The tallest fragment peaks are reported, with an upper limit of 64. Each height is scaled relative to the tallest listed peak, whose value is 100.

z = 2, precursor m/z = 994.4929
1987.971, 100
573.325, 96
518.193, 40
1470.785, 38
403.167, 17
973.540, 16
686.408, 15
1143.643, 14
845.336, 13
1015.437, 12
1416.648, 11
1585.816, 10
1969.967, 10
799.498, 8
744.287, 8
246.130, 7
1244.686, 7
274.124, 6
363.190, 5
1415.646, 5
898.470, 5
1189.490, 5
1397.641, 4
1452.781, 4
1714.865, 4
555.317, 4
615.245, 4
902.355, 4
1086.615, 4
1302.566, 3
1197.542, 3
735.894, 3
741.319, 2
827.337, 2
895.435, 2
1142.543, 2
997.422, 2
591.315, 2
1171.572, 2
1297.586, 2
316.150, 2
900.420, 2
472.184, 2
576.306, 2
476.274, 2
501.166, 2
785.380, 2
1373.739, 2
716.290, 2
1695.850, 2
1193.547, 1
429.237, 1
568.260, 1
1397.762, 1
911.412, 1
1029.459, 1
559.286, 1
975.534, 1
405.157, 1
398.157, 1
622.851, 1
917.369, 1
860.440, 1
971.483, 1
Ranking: {"C[Propionamide]VEDPETGLC[Propionamide]LLPLTDK": "99%"}
PTMs: propionamide on C1 and propionamide on C10
Elemental formula: C85H142N20O30S2
Monoisotopic mass: 1986.9642 Da
Precursor mass error: +3.5 ppm
Matched intensity: 88%
Cleavages seen: 13 of 16
Peaks accounted for: y3+ = 363.190 | y4+ = 476.274 | y5+ = 573.325 | y6+ = 686.408 | y7+ = 799.498 | y8+ = 973.540 | y9+ = 1086.615 | y10+ = 1143.643 | y11+ = 1244.686 | y11++ = 622.851 | y12+ = 1373.739 | y13+ = 1470.785 | y13++ = 735.894 | y14+ = 1585.816 | y15+ = 1714.865 | b2+ = 274.124 | b3+ = 403.167 | b4+ = 518.193 | b5+ = 615.245 | b6+ = 744.287 | b7+ = 845.336 | b8+ = 902.355 | b9+ = 1015.437 | b10+ = 1189.490 | b11+ = 1302.566 | b12+ = 1415.646 | y5-H2O+ = 555.317 | y13-H2O+ = 1452.781 | y16-H2O++ = 898.470 | b7-H2O+ = 827.337 | b9-H2O+ = 997.422 | b12-H2O+ = 1397.641 | a2+ = 246.130 | a6+ = 716.290 | prec+ = 1987.971

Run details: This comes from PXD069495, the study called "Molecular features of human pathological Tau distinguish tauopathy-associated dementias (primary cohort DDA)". This sample is of Homo sapiens origin. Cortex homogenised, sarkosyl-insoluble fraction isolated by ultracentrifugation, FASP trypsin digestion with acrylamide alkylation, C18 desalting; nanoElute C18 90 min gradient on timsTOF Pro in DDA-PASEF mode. The sample: material: cerebral cortex; clinical group: Alzheimer disease; extract: sarkosyl-insoluble fraction. The sample was digested using trypsin. What were the spectra measured on? timsTOF Pro.